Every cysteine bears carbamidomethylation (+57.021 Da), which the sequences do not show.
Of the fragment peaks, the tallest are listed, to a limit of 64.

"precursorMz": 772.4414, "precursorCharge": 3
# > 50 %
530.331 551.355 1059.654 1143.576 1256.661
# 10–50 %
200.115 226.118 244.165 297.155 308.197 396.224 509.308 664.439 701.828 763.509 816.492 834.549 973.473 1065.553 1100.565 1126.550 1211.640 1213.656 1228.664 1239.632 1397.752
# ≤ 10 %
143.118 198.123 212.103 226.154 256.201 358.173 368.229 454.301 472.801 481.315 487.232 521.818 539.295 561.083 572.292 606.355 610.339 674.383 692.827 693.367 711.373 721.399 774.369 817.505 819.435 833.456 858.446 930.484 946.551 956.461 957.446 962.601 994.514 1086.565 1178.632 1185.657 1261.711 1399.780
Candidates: {"(carb)-RPLEATFDLGIPQAVLPPLPK": "99%"}
Modified residues: carbamylation on the N-terminus | Elemental formula: C108H175N27O29 | Calculated mass: 2314.3049 Da | Mass error: -1.1 ppm | Share of listed intensity explained: 77% | Cleavages seen: 15 of 20 | Species: Homo sapiens
Annotated peaks: internal PQ-CO at 198.123; b(1) at 200.115; internal PQ at 226.118; y(2)-H2O at 226.154; y(2) at 244.165; b(5)-NH3++ at 297.155; internal LPP at 308.197; internal GIPQ at 396.224; y(4) at 454.301; internal PQAVL at 509.308; y(10)-NH3++ at 521.818; y(10)++ at 530.331; b(4) at 539.295; y(5) at 551.355; b(10)++ at 572.292; y(6) at 664.439; b(6)-H2O at 693.367; b(6) at 711.373; y(7) at 763.509; y(8) at 834.549; b(7) at 858.446; y(9) at 962.601; b(8) at 973.473; y(10) at 1059.654; b(9) at 1086.565; b(10)-NH3 at 1126.550; b(10) at 1143.576; a(11) at 1228.664; b(11)-NH3 at 1239.632; b(11) at 1256.661

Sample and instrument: The biological material was derived from Homo sapiens. The sample: strain: NB4; material: cells; medium: RPMI-1640; method: label-free nanoLC-MS/MS, Q Exactive, Top10 HCD. Protease: trypsin. Fragmented using HCD.